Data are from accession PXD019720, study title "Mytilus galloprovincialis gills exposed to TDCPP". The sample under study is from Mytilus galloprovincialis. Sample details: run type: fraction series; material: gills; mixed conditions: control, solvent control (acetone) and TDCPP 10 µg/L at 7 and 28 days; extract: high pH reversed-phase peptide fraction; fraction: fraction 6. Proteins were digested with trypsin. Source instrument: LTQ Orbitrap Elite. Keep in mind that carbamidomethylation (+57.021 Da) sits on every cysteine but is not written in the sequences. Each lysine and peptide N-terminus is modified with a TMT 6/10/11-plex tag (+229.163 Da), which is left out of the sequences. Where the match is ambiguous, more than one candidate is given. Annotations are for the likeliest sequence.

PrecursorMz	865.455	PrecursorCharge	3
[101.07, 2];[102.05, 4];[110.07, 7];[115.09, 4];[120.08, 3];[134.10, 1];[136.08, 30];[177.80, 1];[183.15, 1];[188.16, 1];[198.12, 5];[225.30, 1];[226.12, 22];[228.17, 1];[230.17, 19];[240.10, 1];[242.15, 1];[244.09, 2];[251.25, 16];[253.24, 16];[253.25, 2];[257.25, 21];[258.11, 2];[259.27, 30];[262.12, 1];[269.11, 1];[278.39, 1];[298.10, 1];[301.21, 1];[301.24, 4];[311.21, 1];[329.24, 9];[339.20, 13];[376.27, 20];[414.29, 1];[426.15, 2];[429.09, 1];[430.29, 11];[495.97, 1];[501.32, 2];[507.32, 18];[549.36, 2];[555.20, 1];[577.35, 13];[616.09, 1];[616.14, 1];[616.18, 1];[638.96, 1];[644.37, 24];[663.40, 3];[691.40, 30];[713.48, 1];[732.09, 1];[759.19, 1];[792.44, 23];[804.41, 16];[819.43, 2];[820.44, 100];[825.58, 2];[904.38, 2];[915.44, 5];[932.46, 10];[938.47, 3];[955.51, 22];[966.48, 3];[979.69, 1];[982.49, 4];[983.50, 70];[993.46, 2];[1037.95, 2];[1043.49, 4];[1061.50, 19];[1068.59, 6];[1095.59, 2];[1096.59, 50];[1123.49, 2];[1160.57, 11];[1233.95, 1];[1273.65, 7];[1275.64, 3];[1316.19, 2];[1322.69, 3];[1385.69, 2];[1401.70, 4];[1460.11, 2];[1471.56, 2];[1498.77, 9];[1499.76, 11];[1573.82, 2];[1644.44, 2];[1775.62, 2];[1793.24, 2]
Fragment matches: {"y1": 376.27, "y2": 507.32, "y3": 644.37, "y4": 804.41, "y5": 932.46, "y6": 1061.50, "y7": 1160.57, "y8": 1273.65, "y9": 1401.70, "y10": 1498.77, "b1": 329.24, "b2": 430.29, "b3": 577.35, "b4": 691.40, "b5": 820.44, "b6": 983.50, "b7": 1096.59, "y5-NH3": 915.44, "y6-H2O": 1043.49, "b6-NH3": 966.48, "a1": 301.24, "a3": 549.36, "a4": 663.40, "a5": 792.44, "a6": 955.51, "a7": 1068.59, "int PQ-CO": 198.12, "int PQ": 226.12, "int EQ-H2O": 240.10, "int QL": 242.15, "int NE": 244.09, "int EQ": 258.11, "int FN": 262.12, "int HM": 269.11, "int CH": 298.10, "int LPQ": 339.20, "int QCH": 426.15, "int EQCH": 555.20, "imm Q": 101.07, "imm E": 102.05, "imm H": 110.07, "imm F": 120.08, "imm Y": 136.08, "whole tag": 230.17}
Sequences that fit: {"VTFNEYLPQLVEQCHMK": 0.99}
Share of listed intensity explained: 78% | Cleavages seen: 16 of 16 | Source protein: Transglutaminase 1 (MGAL_10B017019, A0A8B6CK43) | Species: Mytilus galloprovincialis | Order not fixed by the main ion series: none